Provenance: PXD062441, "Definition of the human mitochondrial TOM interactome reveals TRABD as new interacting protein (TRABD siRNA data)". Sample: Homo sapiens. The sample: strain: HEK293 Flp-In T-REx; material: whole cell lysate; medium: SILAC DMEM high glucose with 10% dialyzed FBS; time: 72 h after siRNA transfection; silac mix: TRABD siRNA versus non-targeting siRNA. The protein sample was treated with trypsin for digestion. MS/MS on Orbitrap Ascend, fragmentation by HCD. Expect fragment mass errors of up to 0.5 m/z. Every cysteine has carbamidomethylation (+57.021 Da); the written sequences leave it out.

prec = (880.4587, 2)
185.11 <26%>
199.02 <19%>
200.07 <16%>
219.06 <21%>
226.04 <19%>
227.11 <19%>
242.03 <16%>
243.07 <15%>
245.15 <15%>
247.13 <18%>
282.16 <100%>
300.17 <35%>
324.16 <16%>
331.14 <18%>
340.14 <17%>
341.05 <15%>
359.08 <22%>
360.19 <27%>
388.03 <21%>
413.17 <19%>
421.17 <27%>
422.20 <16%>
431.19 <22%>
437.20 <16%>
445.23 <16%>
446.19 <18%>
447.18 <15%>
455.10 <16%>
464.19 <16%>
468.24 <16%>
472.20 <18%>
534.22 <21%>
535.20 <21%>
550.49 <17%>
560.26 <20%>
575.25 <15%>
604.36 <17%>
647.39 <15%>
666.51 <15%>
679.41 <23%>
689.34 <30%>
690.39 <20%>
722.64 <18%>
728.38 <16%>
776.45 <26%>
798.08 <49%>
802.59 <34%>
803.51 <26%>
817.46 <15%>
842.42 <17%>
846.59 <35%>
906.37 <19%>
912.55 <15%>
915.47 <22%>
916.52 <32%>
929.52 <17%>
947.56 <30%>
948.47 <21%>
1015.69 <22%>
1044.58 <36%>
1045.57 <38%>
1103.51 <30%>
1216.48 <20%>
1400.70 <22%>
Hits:
1. FVLALLDLFDSEDPR(+10) (99%)
Modifications: a heavy SILAC label on R15; Precursor mass error: -2.2 ppm; Intensity explained: 26%; Bonds covered: 8 of 14; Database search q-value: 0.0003; Taxon: Homo sapiens
Peaks accounted for:
282.16	y2
798.08	y14-H2O^2
1103.51	y9
360.19	b3
185.11	y1
1400.70	y12
431.19	b4
219.06	a2
1216.48	y10
413.17	b4-H2O
247.13	b2
728.38	y6